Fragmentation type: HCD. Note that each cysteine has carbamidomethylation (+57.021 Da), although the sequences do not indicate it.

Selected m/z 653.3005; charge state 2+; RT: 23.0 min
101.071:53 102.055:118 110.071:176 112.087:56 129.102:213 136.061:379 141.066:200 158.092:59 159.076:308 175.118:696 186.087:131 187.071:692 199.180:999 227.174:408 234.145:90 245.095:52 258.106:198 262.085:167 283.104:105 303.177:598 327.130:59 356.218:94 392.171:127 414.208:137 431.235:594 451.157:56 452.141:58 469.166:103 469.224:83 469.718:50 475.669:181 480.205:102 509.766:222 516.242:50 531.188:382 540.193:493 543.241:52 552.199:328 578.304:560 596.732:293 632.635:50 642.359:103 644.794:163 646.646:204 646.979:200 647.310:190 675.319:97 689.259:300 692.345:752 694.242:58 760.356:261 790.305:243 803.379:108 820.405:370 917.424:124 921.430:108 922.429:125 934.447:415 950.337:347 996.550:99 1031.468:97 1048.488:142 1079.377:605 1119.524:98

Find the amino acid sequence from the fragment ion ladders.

Precursor m/z = 653.3005, charge = 2+, neutral mass = 1304.586 Da.

From a start of water plus a proton (19.018), the y ions read from the C-terminal end:
y1 175.118: +156.100 = R
y2 303.177: +128.059 = Q
y3 431.235: +128.058 = Q
y4 578.304: +147.069 = F
y5 692.345: +114.041 = N
y6 820.405: +128.060 = Q
y7 934.447: +114.042 = N
y8 1048.488: +114.041 = N
y9 1119.524: +71.036 = A
From the final y ion to the whole peptide (MH+): 186.07 = maybe W, or A + D, or E + G; order not shown

b series, read from the N-terminus, beginning at a proton (1.007):
b ion 187.071: +186.064 = maybe W, or A + D, or E + G; order not shown
b ion 258.106: +71.035 = A

Partial sequence: <186.064>ANNQNFQQR.

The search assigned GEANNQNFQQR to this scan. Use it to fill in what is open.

Gap 186.064 -> GE (186.064)
Its calculated mass is 1304.586 Da, and the precursor gives 1304.586.

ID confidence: near certain
Fragment assignments: 692.345 -> y5; 175.118 -> y1; 187.071 -> b2; 303.177 -> y2; 431.235 -> y3; 578.304 -> y4; 934.447 -> y7; 820.405 -> y6; 159.076 -> a2; 258.106 -> b3; 1048.488 -> y8; 414.208 -> y3-NH3; 186.087 -> AN internal; 917.424 -> y7-NH3; 102.055 -> imm E; 803.379 -> y6-NH3; 469.166 -> b5-NH3; 1119.524 -> y9; 1031.468 -> y8-NH3; 675.319 -> y5-NH3; 158.092 -> y1-NH3; 112.087 -> imm R-NH3; 101.071 -> imm Q